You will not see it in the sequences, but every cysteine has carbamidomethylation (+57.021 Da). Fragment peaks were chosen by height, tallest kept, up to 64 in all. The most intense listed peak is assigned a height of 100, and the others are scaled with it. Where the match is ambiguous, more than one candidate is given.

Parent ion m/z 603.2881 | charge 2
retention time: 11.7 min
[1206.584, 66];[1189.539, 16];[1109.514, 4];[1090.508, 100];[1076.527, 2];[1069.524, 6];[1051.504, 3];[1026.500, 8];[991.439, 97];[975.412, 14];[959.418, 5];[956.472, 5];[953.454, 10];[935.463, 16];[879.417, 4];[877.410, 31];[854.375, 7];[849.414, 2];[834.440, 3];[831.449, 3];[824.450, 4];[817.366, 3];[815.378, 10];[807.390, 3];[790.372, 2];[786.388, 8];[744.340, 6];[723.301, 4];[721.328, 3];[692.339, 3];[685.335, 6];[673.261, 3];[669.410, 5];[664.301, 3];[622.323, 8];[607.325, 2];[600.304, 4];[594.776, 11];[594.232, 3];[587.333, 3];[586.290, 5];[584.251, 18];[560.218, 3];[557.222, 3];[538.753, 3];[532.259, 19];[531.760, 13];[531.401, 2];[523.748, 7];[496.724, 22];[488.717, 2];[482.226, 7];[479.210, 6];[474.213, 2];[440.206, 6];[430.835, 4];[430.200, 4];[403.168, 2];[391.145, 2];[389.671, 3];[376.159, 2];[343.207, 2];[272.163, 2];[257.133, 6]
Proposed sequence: HFNNAHGVNVP
Est. probability: 0.98
Molecular formula: C53H76N18O15 | Calculated monoisotopic mass: 1204.5738 Da | Error: -10.0 ppm | Explained intensity: 45% | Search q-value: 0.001 | Taxon: Periconia digitata | Measured neutral mass: 1204.562 Da | Specificity: one end was not made by the enzyme
What each peak is: 257.133 [a2] | 376.159 [int(FNN)] | 389.671 [b7^2+] | 430.200 [b8-H2O^2+] | 584.251 [b5] | 594.776 [parent-NH3^2+] | 622.323 [y6] | 790.372 [y8-NH3] | 807.390 [y8] | 877.410 [b8] | 991.439 [b9] | 1051.504 [y10-NH3] | 1090.508 [b10]

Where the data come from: Species: Periconia digitata. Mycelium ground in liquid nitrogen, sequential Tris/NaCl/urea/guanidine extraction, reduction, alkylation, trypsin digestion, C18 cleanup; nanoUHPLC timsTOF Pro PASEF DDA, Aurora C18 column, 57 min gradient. The sample: strain: Y3 (CNCM I-4278); material: mycelium. Digestion protease: trypsin. The instrument in this experiment was timsTOF Pro.